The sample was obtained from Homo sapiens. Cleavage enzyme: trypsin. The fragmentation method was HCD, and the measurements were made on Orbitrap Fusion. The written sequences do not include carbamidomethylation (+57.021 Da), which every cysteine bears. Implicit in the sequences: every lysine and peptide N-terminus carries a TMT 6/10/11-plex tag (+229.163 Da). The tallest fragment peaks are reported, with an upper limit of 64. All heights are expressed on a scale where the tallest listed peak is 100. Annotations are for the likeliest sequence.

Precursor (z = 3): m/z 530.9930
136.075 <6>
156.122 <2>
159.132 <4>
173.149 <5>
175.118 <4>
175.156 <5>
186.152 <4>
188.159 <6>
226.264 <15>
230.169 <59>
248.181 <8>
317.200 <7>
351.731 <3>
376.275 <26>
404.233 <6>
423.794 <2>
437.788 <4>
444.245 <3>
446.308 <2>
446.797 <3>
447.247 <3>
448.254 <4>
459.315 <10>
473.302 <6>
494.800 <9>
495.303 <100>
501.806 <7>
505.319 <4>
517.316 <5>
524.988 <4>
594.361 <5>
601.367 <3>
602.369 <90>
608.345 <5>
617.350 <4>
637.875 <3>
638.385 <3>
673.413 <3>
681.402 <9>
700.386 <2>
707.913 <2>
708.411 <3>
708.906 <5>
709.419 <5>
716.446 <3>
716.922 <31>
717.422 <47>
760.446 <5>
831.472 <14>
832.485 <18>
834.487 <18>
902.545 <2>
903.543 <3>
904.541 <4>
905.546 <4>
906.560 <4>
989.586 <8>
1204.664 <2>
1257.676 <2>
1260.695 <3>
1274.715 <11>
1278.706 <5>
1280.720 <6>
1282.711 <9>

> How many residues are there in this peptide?
Residue count: 8.

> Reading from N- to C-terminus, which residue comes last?
It is lysine (K).

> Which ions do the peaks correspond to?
[(230.169, "cleaved tag"), (317.200, "b1"), (376.275, "y1"), (404.233, "b2"), (437.788, "b4²⁺"), (495.303, "b5²⁺"), (505.319, "y2"), (517.316, "b3"), (524.988, "parent-H2O³⁺"), (602.369, "y3"), (608.345, "b7²⁺"), (989.586, "b5")]

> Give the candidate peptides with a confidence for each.
#1 SSLKDPEK	near certain